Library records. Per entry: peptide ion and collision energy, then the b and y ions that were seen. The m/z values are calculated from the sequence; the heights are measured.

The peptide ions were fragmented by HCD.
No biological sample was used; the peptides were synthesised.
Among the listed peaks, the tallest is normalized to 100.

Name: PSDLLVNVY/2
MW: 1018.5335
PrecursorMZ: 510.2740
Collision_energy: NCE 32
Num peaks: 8
182.081 100 y1
281.150 12 y2
300.119 42 b3
395.193 10 y3
413.203 56 b4
526.287 97 b5
625.356 49 b6
739.398 36 b7

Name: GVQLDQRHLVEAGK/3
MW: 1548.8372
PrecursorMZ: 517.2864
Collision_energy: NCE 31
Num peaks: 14
147.113 32 y1
157.097 26 b2
204.134 11 y2
275.171 14 y3
285.156 16 b3
404.214 10 y4
467.746 14 b8++
503.282 14 y5
519.296 36 y9++
524.288 9 b9++
576.810 27 y10++
633.352 62 y11++
697.381 100 y12++
702.373 12 b13++

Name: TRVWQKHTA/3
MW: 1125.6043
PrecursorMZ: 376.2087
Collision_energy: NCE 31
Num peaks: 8
191.103 18 y2
258.156 100 b2
328.162 19 y3
357.224 28 b3
456.257 8 y4
543.304 15 b4
671.362 7 b5
799.457 24 b6

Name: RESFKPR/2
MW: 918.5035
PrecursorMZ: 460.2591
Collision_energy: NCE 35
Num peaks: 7
175.119 100 y1
272.172 17 y2
286.151 27 b2
317.687 5 y5++
634.367 84 y5
745.399 21 b6
763.410 10 y6